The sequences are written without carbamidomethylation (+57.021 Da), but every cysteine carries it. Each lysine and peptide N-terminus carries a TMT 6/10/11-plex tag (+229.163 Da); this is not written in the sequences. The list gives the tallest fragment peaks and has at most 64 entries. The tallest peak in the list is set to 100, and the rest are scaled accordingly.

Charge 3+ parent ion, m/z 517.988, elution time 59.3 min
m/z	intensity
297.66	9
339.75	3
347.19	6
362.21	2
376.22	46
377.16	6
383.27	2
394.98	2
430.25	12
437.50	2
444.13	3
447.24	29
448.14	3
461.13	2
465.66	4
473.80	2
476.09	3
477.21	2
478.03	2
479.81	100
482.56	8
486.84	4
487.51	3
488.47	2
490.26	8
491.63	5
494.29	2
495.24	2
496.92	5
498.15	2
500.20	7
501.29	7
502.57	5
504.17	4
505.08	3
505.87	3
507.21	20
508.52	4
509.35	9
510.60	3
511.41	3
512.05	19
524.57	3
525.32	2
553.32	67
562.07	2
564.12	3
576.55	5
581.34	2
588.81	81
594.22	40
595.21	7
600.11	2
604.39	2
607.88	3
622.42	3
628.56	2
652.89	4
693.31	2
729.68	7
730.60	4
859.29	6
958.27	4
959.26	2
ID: VVTTTGAVFAK - 99%
Modified residues: only the fixed ones
Molecular formula: C66[13C]8H124N14[15N]2O19
Theoretical neutral mass: 1550.9438 Da
Share of listed intensity explained: 67%
Cleavages seen: 4 of 10
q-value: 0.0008
Taxon: Mus musculus
Peak labels:
m/z 376.22: y1
m/z 447.24: y2
m/z 594.22: y3
m/z 297.66: y3^2
m/z 693.31: y4
m/z 859.29: b7
m/z 479.81: b8^2
m/z 553.32: b9^2
m/z 588.81: b10^2
m/z 501.29: a3
m/z 430.25: b7^2 or y2-17
m/z 377.16: y1 13C
m/z 448.14: y2 13C
m/z 595.21: y3 13C

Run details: The sample was obtained from Mus musculus. Enzyme: trypsin. Frag. method: CID. Fragments were measured at unit resolution, so match them within 0.5 m/z.